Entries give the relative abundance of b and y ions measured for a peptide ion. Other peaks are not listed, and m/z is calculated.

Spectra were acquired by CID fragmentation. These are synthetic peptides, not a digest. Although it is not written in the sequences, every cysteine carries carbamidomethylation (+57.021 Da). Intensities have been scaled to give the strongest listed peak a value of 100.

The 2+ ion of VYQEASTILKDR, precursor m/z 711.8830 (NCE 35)
263.14 12 b2
290.15 11 y2
373.23 2 y6(2+)
391.20 14 b3
416.75 2 y7(2+)
418.24 21 y3
452.27 4 y8(2+)
516.79 10 y9(2+)
520.24 14 b4
531.32 51 y4
580.82 81 y10(2+)
591.28 12 b5
624.83 1 b11(2+)
644.41 30 y5
662.35 85 y11(2+)
678.31 6 b6
745.46 37 y6
779.36 5 b7
832.49 100 y7
892.44 5 b8
903.53 98 y8
1005.53 5 b9
1032.57 86 y9
1160.63 40 y10
1248.65 35 b11

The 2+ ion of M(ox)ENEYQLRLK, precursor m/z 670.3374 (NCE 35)
260.20 12 y2
391.13 12 b3
416.30 38 y3
520.17 38 b4
529.38 50 y4
532.30 100 y8(2+)
540.74 25 b8(2+)
597.28 25 b9(2+)
657.44 50 y5
820.50 75 y6
949.55 25 y7
1063.59 38 y8
1080.48 25 b8
1193.56 25 b9

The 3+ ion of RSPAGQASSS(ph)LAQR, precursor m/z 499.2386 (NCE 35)
175.12 12 y1
244.14 4 b2
299.16 6 b6(2+)
303.18 25 y2
334.68 20 b7(2+)
341.19 1 b3
371.17 4 y6(2+)
374.21 26 y3
378.19 14 b8(2+)
412.23 4 b4
414.68 15 y7(2+)
421.71 6 b9(2+)
450.20 30 y8(2+)
469.25 6 b5
487.30 100 y4
505.21 3 b10(2+)
514.23 1 y9(2+)
542.74 2 y10(2+)
561.75 8 b11(2+)
597.31 44 b6
626.79 2 y12(2+)
654.30 8 y5
661.30 38 b13(2+)
668.35 9 b7
670.30 5 y13(2+)
741.33 8 y6
755.38 4 b8
828.36 7 y7
899.40 2 y8

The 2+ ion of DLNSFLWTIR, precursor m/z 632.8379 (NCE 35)
229.12 9 b2
288.20 14 y2
343.16 8 b3
389.25 61 y3
430.19 15 b4
518.78 31 y8(2+)
575.33 100 y4
577.26 25 b5
688.41 94 y5
690.35 49 b6
835.48 41 y6
876.43 26 b7
922.51 32 y7
977.47 10 b8
1036.56 32 y8
1090.56 6 b9

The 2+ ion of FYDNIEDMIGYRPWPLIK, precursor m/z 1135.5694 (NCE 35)
426.17 8 b3
470.33 55 y4
540.21 12 b4
621.87 6 y10(2+)
653.29 31 b5
656.41 4 y5
687.39 16 y11(2+)
753.47 47 y6
782.34 14 b6
809.43 16 y13(2+)
897.36 33 b7
900.91 4 b14(2+)
909.57 71 y7
949.43 16 b15(2+)
980.50 57 y16(2+)
1005.97 6 b16(2+)
1028.40 18 b8
1062.52 18 b17(2+)
1072.63 37 y8
1129.65 65 y9
1141.49 6 b9
1198.51 6 b10
1242.74 51 y10
1361.57 14 b11
1373.78 100 y11
1488.80 41 y12
1517.67 65 b12
1617.85 47 y13
1730.93 4 y14
1800.81 35 b14

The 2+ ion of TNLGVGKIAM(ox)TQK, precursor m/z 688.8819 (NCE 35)
216.10 1 b2
275.17 4 y2
329.18 1 b3
354.19 3 y6(2+)
376.22 28 y3
446.75 2 y8(2+)
485.27 3 b5
496.28 3 y9(2+)
501.28 1 b10(2+)
523.25 41 y4
524.79 19 y10(2+)
542.29 1 b6
581.34 3 y11(2+)
594.29 100 y5
615.83 5 b12(2+)
638.36 14 y12(2+)
670.39 54 b7
707.38 84 y6
783.47 46 b8
854.51 31 b9
892.49 1 y8
1001.54 18 b10
1102.59 7 b11
1230.65 16 b12

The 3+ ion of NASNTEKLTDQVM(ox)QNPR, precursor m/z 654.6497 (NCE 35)
257.64 1 y4(2+)
272.17 48 y2
273.12 6 b3
331.16 12 y5(2+)
380.69 16 y6(2+)
386.21 28 y3
387.16 5 b4
429.72 3 b8(2+)
444.72 25 y7(2+)
480.24 5 b9(2+)
488.21 2 b5
502.23 46 y8(2+)
514.27 47 y4
537.76 16 b10(2+)
552.76 77 y9(2+)
601.79 65 b11(2+)
609.30 64 y10(2+)
617.25 15 b6
661.31 77 y5
673.35 4 y11(2+)
724.84 14 b13(2+)
737.87 3 y12(2+)
745.35 26 b7
760.38 45 y6
788.39 14 y13(2+)
845.89 100 b15(2+)
858.43 39 b8
888.44 14 y7
888.93 7 y15(2+)
894.42 8 b16(2+)
924.45 5 y16(2+)
959.48 25 b9
1003.46 10 y8
1074.51 12 b10
1104.51 2 y9
1202.56 9 b11
1301.63 4 b12

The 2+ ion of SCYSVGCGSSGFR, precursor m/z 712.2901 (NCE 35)
248.07 7 b2
322.19 2 y2
379.21 6 y3
411.13 8 b3
466.24 10 y4
498.17 5 b4
553.27 5 y5
588.76 10 y11(2+)
597.23 7 b5
610.29 20 y6
654.26 3 b6
668.77 1 y12(2+)
770.33 15 y7
814.29 4 b7
827.35 100 y8
871.31 2 b8
926.41 19 y9
958.34 3 b9
1013.45 28 y10
1045.37 2 b10
1176.51 19 y11
1249.46 3 b12

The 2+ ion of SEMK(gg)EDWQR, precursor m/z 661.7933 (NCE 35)
217.08 7 b2
303.18 14 y2
348.12 3 b3
488.24 15 y6(2+)
489.26 36 y3
510.71 1 b7(2+)
553.76 100 y7(2+)
590.26 27 b4
604.28 44 y4
618.28 7 y8(2+)
719.30 10 b5
733.33 71 y5
834.33 16 b6
975.46 25 y6
1020.41 9 b7
1106.50 10 y7
1148.47 16 b8